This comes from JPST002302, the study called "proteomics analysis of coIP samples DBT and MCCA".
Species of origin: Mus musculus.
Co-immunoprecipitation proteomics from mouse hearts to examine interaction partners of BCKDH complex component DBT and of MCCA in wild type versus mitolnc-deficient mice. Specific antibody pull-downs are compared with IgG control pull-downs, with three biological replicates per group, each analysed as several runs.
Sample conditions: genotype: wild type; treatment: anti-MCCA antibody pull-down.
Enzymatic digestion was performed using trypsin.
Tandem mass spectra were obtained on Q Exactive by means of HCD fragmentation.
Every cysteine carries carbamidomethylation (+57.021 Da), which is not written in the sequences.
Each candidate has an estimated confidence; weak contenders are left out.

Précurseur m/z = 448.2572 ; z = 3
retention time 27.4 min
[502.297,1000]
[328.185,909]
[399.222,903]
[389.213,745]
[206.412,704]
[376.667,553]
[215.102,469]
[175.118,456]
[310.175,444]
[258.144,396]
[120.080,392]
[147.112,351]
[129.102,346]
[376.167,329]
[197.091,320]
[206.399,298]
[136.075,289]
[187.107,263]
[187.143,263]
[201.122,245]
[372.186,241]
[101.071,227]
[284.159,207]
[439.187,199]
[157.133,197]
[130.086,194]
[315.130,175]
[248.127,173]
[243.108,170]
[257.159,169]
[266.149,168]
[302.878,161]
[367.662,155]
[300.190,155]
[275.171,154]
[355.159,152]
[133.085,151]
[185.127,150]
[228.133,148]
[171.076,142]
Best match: (+26)-TSIAIDTIINQK
Assignment confidence: 0.90
Theoretical neutral mass: 1341.7504 Da | Backbone bonds with an ion: 7 of 11 | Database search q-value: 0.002
Ions assigned: 147.112 is y(1)+; 275.171 is y(2)+; 389.213 is y(3)+; 502.297 is y(4)+; 215.102 is b(2)+; 328.185 is b(3)+; 399.222 is b(4)+; 129.102 is y(1)-H2O+; 130.086 is y(1)-NH3+; 257.159 is y(2)-H2O+; 258.144 is y(2)-NH3+; 372.186 is y(3)-NH3+; 197.091 is b(2)-H2O+; 310.175 is b(3)-H2O+; 187.107 is a(2)+; 300.190 is a(3)+; 157.133 is internal IA-CO; 185.127 is internal IA; 201.122 is internal SI; 228.133 is internal IN; 243.108 is internal NQ; 101.071 is imm(Q)